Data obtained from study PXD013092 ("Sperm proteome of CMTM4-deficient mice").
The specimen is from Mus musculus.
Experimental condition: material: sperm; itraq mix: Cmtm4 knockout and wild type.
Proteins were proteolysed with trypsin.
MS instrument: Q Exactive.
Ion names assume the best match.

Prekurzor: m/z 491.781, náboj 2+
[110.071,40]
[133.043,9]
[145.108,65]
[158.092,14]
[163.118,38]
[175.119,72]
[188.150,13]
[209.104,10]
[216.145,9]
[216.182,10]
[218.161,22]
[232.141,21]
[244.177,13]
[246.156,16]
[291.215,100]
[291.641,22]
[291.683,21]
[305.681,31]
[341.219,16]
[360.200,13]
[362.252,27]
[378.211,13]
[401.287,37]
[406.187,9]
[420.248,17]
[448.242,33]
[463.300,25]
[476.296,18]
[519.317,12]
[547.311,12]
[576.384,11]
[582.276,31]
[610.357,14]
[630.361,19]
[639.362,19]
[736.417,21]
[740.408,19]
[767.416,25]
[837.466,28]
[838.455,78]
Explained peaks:
mz,ion
175.119,y1 +R
401.287,y3 +LL
630.361,y5 +ND
767.416,y6 +H
216.145,b1 +(itraq4)-A
582.276,b4 +HND
291.641,b4(2+)
158.092,y1-NH3
188.150,a1
110.071,immonium H
145.108,tag ion
Best match: (itraq4)-AHNDLLR
Estimated confidence: 98%
Modified residues: an iTRAQ 4-plex tag on the N-terminus | Monoisotopic mass: 981.5478 Da | Share of listed intensity explained: 34% | Bonds covered: 4 of 6 | Source protein: Dynein regulatory complex subunit 4 (Gas8, Q60779) | Observed mass: 981.547 Da | Order taken from the database: N3-D4